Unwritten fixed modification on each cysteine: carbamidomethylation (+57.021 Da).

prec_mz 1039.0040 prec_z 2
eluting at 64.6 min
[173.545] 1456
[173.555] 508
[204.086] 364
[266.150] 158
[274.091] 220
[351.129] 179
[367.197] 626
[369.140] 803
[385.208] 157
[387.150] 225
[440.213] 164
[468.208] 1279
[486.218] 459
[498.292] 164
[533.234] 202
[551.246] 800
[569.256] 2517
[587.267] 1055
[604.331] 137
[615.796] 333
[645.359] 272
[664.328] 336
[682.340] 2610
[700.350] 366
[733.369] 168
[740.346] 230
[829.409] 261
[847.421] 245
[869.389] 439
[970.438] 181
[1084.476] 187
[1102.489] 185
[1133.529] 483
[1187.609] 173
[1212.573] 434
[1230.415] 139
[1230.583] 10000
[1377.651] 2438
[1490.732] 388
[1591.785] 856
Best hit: (fo)-SSPSVTLFPPSSEELETNK, very weak, 10%; or SS(fo)PSVTLFPPSSEELETNK, very weak, 10%; or SSPS(fo)VTLFPPSSEELETNK, very weak, 10%; or S(fo)SPSVTLFPPSSEELETNK, very weak, 10%
Precursor neutral mass: 2075.993 Da
Matched peaks for the leading candidate: {"y5": 604.331, "y6": 733.369, "y10": 1133.529, "y11": 1230.583, "y11 2+": 615.796, "y12": 1377.651, "y13": 1490.732, "y14": 1591.785, "b4": 387.150, "b5": 486.218, "b6": 587.267, "b7": 700.350, "b8": 847.421, "y11-H2O": 1212.573, "b4-H2O": 369.140, "b5-H2O": 468.208, "b6-H2O": 569.256, "b7-H2O": 682.340, "b8-H2O": 829.409, "internal PSVT": 385.208, "internal PSVTL": 498.292, "internal PSVTLF": 645.359}

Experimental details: The origin of the sample is Mus musculus. Sample details: material: macrophage protein extract; treatment: LPS stimulation overnight; dose: 500 ng/ml LPS; extract: immunoprecipitation with biotinylated monoclonal antibody. Proteins were subjected to digestion with trypsin. The measurements used Orbitrap Fusion Lumos as the mass spectrometer and HCD for fragmentation.